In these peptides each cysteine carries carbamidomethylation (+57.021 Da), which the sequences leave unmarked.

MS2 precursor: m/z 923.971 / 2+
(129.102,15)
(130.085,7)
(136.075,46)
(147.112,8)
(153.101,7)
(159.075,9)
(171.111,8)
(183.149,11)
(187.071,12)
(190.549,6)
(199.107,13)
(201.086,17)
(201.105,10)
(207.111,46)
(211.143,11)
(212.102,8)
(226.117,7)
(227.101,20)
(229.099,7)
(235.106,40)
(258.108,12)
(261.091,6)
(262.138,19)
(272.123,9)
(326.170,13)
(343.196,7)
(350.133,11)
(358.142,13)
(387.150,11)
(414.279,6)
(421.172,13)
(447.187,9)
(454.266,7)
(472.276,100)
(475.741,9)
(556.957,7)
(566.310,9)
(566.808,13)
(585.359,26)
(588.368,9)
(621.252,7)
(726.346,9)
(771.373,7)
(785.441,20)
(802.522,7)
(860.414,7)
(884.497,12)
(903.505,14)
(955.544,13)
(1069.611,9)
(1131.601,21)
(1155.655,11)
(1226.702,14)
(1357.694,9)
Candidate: AYADAEASLAVAELPLDK, high, 99%
Chemical formula: C82H131N19O29
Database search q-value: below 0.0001
From protein: Uncharacterized protein (NITMOv2_4591, A0A0K2GJ39)
Protein positions: 474-491
Precursor neutral mass: 1845.927 Da
Order not shown by the fragments: A1-Y2, A3-D4, A5-E6, S8-L9, A12-E13, P15-L16
Explained peaks:
  129.102 y(1)-H2O
  130.085 y(1)-NH3
  136.075 imm Y
  147.112 y(1)
  159.075 int AS
  171.111 int AV
  183.149 int LP-CO
  187.071 int AD
  201.086 int AE
  207.111 a(2)
  211.143 int LP
  235.106 b(2)
  258.108 int ADA
  262.138 y(2)
  272.123 int AEA
  326.170 int PLD
  343.196 int ASLA
  350.133 int YAD
  387.150 int ADAE
  421.172 b(4)
  454.266 y(4)-H2O
  472.276 y(4)
  585.359 y(5)
  621.252 b(6)
  785.441 y(7)
  884.497 y(8)
  955.544 y(9)
  1155.655 y(11)
  1226.702 y(12)

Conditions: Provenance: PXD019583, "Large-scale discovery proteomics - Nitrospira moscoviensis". The origin of the sample is Nitrospira moscoviensis. The sample: run type: fraction series; strain: M-1; genome: NZ_CP011801.1; material: cells; medium: NOB mineral salts medium with nitrite; setting: membrane bioreactor, steady state; extract: soluble protein fraction, high pH reversed-phase fractionated; fraction: high pH fraction 8. The digesting enzyme was trypsin. Measured on Q Exactive.